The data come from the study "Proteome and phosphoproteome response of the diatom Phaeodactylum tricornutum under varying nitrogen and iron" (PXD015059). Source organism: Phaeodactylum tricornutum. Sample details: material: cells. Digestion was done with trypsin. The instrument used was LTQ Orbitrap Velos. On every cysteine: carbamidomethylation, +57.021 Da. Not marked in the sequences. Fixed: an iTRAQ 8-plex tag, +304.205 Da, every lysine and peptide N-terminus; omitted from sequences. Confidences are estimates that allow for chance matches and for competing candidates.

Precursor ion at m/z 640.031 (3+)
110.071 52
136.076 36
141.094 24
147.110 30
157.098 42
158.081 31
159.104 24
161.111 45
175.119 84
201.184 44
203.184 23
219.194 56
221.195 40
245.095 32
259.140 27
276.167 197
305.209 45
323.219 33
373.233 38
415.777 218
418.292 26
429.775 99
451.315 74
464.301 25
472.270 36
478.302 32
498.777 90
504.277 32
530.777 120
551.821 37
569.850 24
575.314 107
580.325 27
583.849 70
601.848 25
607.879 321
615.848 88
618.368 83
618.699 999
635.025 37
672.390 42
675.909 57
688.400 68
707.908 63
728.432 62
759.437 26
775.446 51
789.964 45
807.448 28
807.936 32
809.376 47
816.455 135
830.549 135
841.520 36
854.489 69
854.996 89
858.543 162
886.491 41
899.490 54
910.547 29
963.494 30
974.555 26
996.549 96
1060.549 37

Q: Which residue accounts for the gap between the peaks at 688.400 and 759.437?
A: The gap is 71.037, which matches alanine (A), residue mass 71.037.

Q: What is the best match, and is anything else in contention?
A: GRLGGIPM(+15.99)GAIAVETR
Probability: 0.99

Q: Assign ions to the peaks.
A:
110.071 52 n/a
136.076 36 n/a
141.094 24 n/a
147.110 30 n/a
157.098 42 n/a
158.081 31 n/a
159.104 24 n/a
161.111 45 n/a
175.119 84 y1
201.184 44 n/a
203.184 23 n/a
219.194 56 n/a
221.195 40 n/a
245.095 32 n/a
259.140 27 y2-NH3
276.167 197 y2
305.209 45 n/a
323.219 33 n/a
373.233 38 b5^2+
415.777 218 n/a
418.292 26 n/a
429.775 99 b6^2+
451.315 74 n/a
464.301 25 n/a
472.270 36 n/a
478.302 32 b7^2+
498.777 90 y10-CH4SO^2+
504.277 32 y4
530.777 120 y10^2+
551.821 37 b8^2+
569.850 24 n/a
575.314 107 y5
580.325 27 b9^2+
583.849 70 n/a
601.848 25 n/a
607.879 321 n/a
615.848 88 b10^2+
618.368 83 n/a
618.699 999 prec-CH4SO^3+
635.025 37 n/a
672.390 42 b11^2+
675.909 57 n/a
688.400 68 y6
707.908 63 b12^2+
728.432 62 b5-NH3
759.437 26 y7
775.446 51 n/a
789.964 45 n/a
807.448 28 n/a
807.936 32 n/a
809.376 47 n/a
816.455 135 y8
830.549 135 a6
841.520 36 b6-NH3
854.489 69 n/a
854.996 89 n/a
858.543 162 b6
886.491 41 n/a
899.490 54 y9-CH4SO
910.547 29 n/a
963.494 30 y9
974.555 26 n/a
996.549 96 y10-CH4SO
1060.549 37 y10

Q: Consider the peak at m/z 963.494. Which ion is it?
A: Assignment for m/z 963.494: y9, i.e. the last 9 residues (MGAIAVETR), charge 1+.

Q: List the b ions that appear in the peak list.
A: b5, b6, b7, b8, b9, b10, b11 and b12.

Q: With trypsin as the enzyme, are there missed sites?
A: Yes: after R2 (1 in all).